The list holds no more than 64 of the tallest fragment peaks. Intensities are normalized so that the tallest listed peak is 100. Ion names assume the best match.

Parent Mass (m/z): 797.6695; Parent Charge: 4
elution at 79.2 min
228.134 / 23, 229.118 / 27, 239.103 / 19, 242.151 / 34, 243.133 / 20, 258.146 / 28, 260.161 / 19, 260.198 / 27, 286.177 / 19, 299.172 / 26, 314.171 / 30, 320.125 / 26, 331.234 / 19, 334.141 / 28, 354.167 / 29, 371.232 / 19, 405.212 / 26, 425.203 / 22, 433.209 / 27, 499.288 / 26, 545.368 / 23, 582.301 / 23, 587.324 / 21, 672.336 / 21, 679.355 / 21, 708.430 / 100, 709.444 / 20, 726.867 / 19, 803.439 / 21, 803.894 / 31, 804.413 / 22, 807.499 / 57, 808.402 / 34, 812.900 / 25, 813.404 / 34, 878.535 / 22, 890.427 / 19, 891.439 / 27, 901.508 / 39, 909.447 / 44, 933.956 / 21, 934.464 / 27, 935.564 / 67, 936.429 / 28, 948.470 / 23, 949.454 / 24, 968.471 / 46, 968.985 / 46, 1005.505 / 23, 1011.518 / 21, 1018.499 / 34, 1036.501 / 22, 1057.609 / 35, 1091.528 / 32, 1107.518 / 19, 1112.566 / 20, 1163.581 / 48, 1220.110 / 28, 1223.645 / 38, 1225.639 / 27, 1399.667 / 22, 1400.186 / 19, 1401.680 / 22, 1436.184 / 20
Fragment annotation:
* 260.198 = y2 +LK
* 331.234 = y3 +A
* 545.368 = y5 +TL
* 708.430 = y6 +Y
* 807.499 = y7 +V
* 878.535 = y8 +A
* 935.564 = y9 +G
* 314.171 = b3 +LAE
* 726.867 = b12++
* 812.900 = b14++ +AT
* 933.956 = b16++ +LE
* 1091.528 = b19++ +SLD
* 803.894 = b14-H2O++
* 968.471 = b17-H2O++
* 286.177 = a3
* 228.134 = int. GAV
* 299.172 = int. AGAV
* 813.404 = b14++ iso1
* 934.464 = b16++ iso1
Suggested sequence: LAELMEEHKEELATLESLDAGAVYTLALK
Reliability: highly likely, 90%
Calculated mass: 3186.6370 Da
Matched intensity: 36%
Bond coverage: 12 of 28
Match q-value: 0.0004
Order not shown by the fragments: L1-E3, L4-L12, A13-T14, L15-E16, S17-D19, T25-L26, L28-K29

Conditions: Cleavage enzyme: trypsin. How were the ions fragmented? By HCD.